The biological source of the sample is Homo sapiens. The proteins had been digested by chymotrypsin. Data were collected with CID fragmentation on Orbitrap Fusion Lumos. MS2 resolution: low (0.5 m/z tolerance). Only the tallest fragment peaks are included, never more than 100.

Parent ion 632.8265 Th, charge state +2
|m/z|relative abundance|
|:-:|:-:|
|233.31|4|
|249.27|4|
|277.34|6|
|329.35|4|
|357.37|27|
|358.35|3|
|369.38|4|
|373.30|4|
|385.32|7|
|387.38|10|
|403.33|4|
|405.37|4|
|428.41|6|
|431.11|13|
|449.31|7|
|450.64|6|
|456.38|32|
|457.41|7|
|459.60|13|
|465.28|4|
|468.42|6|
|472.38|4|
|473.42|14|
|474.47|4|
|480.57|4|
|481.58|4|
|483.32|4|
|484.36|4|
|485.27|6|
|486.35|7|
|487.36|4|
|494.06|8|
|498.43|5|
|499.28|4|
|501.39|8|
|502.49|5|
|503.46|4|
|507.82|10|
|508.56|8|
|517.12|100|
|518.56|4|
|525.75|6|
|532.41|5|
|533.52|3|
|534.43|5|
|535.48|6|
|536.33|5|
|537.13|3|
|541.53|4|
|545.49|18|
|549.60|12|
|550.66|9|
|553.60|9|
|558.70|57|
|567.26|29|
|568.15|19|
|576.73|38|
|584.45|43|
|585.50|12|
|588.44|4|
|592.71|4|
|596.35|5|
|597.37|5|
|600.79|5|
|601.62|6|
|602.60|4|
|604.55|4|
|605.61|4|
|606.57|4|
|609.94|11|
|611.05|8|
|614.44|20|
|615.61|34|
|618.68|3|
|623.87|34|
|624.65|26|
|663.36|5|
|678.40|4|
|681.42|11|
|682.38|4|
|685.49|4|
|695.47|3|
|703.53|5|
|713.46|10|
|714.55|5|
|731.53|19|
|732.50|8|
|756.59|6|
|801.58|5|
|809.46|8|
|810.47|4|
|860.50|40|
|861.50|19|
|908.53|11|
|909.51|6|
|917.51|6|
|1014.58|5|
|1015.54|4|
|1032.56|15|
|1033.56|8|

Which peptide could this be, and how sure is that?
RAEVKFEGDTL 0.99

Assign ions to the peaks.
y2 233.31; a3 329.35; b3 357.37; b3 isotope 358.35; y4-H2O 387.38; a4 428.41; b4 456.38; b4 isotope 457.41; b9 2+ 517.12; y5 534.43; b5 584.45; b5 isotope 585.50; parent-H2O 2+ 623.87; y6-H2O 663.36; y6 681.42; y6 isotope 682.38; b6-H2O 713.46; b6 731.53; b6 isotope 732.50; y7 809.46; y7 isotope 810.47; b7 860.50; b7 isotope 861.50; y8 908.53; y8 isotope 909.51; b8 917.51; b9-H2O 1014.58; b9 1032.56; b9 isotope 1033.56